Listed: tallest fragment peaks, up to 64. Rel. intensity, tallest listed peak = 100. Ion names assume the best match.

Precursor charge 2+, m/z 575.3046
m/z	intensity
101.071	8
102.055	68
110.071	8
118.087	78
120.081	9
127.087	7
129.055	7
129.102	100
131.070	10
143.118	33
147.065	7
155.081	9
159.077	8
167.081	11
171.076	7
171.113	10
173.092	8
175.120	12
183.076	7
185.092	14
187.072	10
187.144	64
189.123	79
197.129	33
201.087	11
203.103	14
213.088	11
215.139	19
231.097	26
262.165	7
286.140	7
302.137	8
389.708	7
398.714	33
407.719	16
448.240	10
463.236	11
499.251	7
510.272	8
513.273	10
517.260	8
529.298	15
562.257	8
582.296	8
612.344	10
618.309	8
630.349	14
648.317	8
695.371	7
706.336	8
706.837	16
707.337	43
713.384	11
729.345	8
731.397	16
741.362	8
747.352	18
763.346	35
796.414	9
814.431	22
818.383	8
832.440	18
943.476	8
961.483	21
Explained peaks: y1 +V 118.087, y2 +A 189.123, b2 +TL 215.139, b5 +KGE 529.298, b6 +T 630.349, b7 +T 731.397, b8 +T 832.440, b9 +E 961.483, y2-H2O 171.113, b2-H2O 197.129, b7-H2O 713.384, b8-H2O 814.431, b8-H2O 2+ 407.719, b9-H2O 943.476, a2 187.144, internal-TEA 302.137, immonium E 102.055
Best match: TLKGETTTEAV
Estimated probability: 99%
Also possible: none
Elemental formula: C48H84N12O20
Calculated monoisotopic mass: 1148.5925 Da
Cleavages seen: 7 of 10
Species: Streptococcus sp.
Order not shown by the fragments: T1-L2, K3-E5

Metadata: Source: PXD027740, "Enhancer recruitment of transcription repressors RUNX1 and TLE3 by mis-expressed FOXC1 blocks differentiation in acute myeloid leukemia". Organism of origin: Homo sapiens. The study asks how mis-expressed FOXC1 blocks monocyte/macrophage differentiation in acute myeloid leukemia. RIME (rapid immunoprecipitation mass spectrometry of endogenous protein) with a FOXC1 antibody versus an IgG isotype control was used to identify FOXC1 chromatin-associated interaction partners in the Fujioka AML cell line and in primary AML cells. Enzyme used for proteolysis: trypsin. The measurements used Q Exactive as the mass spectrometer and HCD for fragmentation.